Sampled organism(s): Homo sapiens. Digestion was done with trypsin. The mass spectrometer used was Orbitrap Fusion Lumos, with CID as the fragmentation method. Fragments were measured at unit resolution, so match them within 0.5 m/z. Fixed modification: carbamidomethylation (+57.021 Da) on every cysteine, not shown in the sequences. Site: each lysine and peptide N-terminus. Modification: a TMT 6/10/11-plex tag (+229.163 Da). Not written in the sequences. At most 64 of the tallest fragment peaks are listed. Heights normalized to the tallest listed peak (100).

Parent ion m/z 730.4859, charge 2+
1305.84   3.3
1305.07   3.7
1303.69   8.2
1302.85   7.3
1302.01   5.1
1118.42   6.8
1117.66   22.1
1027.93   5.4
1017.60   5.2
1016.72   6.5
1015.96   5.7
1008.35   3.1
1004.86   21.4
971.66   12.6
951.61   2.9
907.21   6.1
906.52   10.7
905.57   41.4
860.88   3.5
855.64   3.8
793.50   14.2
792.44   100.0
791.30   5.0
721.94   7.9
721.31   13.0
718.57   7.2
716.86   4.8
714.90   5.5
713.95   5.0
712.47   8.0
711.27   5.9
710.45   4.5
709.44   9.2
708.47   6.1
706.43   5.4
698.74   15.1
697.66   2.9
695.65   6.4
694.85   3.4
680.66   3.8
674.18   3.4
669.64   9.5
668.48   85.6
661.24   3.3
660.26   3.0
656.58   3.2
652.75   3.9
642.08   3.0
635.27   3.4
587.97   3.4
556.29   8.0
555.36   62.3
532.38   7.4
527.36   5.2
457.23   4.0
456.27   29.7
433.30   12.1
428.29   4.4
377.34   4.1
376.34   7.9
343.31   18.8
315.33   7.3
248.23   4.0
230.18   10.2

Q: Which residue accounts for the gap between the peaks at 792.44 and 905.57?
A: The spacing comes out at 113.13. That corresponds to leucine or isoleucine (L/I), residue mass 113.08.

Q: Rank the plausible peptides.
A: ILVLPYVGK
Confidence in the match: 99%
Alternatives: -

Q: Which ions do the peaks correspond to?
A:
ion	m/z
a1	315.33
b1	343.31
y1	376.34
a2	428.29
y2	433.30
b2	456.27
b2 13C	457.23
a3	527.36
y3	532.38
b3	555.36
b3 13C	556.29
b4	668.48
b4 13C	669.64
prec-H2O++	721.31
y5	792.44
y5 13C	793.50
y6	905.57
y6 13C	906.52
y8	1117.66